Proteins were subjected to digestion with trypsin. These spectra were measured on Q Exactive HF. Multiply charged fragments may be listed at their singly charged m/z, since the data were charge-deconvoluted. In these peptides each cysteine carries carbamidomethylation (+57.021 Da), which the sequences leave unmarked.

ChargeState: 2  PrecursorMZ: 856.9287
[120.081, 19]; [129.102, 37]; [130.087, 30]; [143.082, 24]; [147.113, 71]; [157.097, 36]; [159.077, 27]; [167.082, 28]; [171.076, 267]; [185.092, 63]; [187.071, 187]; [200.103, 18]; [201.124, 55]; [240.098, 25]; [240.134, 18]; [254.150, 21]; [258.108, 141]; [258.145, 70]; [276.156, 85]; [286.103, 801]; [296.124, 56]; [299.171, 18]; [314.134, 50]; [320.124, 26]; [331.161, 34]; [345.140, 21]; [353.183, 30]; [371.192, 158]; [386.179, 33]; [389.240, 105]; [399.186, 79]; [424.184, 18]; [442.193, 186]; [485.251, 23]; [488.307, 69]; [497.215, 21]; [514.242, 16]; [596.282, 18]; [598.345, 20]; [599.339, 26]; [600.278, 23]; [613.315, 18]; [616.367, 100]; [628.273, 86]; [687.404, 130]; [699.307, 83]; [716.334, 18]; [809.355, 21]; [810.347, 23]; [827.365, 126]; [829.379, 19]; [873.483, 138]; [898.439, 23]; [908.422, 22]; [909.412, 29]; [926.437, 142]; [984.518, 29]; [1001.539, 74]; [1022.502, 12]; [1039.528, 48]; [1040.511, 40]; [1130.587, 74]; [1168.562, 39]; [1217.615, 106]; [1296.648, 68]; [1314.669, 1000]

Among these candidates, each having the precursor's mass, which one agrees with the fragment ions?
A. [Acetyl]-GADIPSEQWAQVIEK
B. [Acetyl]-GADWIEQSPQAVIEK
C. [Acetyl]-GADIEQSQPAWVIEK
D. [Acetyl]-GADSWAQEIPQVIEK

Result: A, [Acetyl]-GADIPSEQWAQVIEK.

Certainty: confident, 99%
Matched peaks:
129.102 → y1-H2O+
130.087 → y1-NH3+
143.082 → a2+
147.113 → y1+
157.097 → int(PS-CO)
159.077 → int(AD-CO)
167.082 → int(PS-H2O)
171.076 → b2+
185.092 → int(PS)
187.071 → int(AD)
200.103 → int(AQ)
258.108 → a3+
258.145 → y2-H2O+
276.156 → y2+
286.103 → b3+
296.124 → int(PSE-H2O)
299.171 → int(AQV)
314.134 → int(PSE)
345.140 → int(SEQ)
371.192 → a4+
389.240 → y3+
399.186 → b4+
442.193 → int(PSEQ)
485.251 → int(WAQV)
488.307 → y4+
514.242 → int(QWAQ)
599.339 → y5-NH3+
616.367 → y5+
628.273 → int(PSEQW)
687.404 → y6+
699.307 → int(PSEQWA)
873.483 → y7+
984.518 → y8-NH3+
1001.539 → y8+
1130.587 → y9+
1217.615 → y10+
1296.648 → y11-H2O+
1314.669 → y11+